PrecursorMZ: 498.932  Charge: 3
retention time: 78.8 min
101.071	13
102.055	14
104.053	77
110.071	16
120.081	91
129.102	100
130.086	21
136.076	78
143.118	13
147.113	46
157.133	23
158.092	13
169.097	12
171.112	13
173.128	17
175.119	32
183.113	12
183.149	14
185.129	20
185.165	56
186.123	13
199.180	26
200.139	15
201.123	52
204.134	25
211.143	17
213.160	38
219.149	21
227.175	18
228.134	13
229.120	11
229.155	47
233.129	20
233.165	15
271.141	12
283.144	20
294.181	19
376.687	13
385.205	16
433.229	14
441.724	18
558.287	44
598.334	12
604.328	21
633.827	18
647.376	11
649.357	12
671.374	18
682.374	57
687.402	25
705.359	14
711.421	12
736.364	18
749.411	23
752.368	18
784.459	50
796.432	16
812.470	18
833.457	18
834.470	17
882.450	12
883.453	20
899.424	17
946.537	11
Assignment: MGVNFIKDC[Carbamidomethyl]IIGK (99%)
Mods: carbamidomethylation on C9 | Theoretical neutral mass: 1493.7734 Da | Explained intensity: 32% | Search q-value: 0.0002 | Neutral mass: 1493.774 Da
Matched peaks: {"104.053": "imm M", "120.081": "imm F", "129.102": "y1-H2O", "130.086": "y1-NH3", "147.113": "y1", "186.123": "y2-H2O", "204.134": "y2", "271.141": "internal GVN", "604.328": "y10 2+", "682.374": "y12 2+", "705.359": "y6", "833.457": "y7", "946.537": "y8"}

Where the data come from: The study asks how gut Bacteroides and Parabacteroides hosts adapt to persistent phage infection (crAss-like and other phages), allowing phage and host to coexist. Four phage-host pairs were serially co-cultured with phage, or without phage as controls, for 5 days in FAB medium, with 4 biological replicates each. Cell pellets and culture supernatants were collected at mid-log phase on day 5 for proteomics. The proteins underwent trypsin digestion. Spectra from Orbitrap Exploris 480, fragmentation method HCD.